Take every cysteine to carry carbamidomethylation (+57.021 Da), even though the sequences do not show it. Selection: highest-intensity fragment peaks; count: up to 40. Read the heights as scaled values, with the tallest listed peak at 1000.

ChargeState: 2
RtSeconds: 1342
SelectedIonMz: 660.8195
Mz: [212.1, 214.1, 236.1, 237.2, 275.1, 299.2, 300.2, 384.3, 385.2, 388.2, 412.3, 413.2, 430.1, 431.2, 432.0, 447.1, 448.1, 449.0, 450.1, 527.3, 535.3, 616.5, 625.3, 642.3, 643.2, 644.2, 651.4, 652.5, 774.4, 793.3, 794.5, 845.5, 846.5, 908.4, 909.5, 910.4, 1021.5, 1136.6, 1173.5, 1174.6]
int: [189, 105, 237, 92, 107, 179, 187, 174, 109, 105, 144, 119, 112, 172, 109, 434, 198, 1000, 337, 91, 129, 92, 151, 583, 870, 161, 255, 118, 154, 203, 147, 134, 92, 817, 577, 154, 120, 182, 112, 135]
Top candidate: LAN(deam)IDEEM(ox)LQK
Match probability: 95%
Close rivals: none in contention
Modifications: deamidation on N3 and oxidation on M8; Elemental formula: C55H93N13O22S; Backbone bonds with an ion: 8 of 10; From protein: Arginine--tRNA ligase, cytoplasmic (RARS1, P54136); Position in protein: 547-557; Protein's organism: Homo sapiens; Neutral mass: 1319.624 Da; Residues whose order the peaks leave open: L1-A2
Peak labels:
- y2, 275.1
- b3, 300.2
- y3, 388.2
- y4, 535.3
- y6, 793.3
- y7, 908.4
- y7 M+1, 909.5
- y8, 1021.5
- y9, 1136.6
- b10, 1174.6

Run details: Organism: Homo sapiens. Sample details: strain: HEK293T; material: cells (anti-Flag affinity purification eluate); treatment: bait: Flag-tagged IARS1 construct; extract: anti-Flag immunoprecipitation, in-gel trypsin digest. Cleaved with trypsin. The instrument in this experiment was Orbitrap Fusion Lumos. Fragment m/z values are accurate only to about 0.5.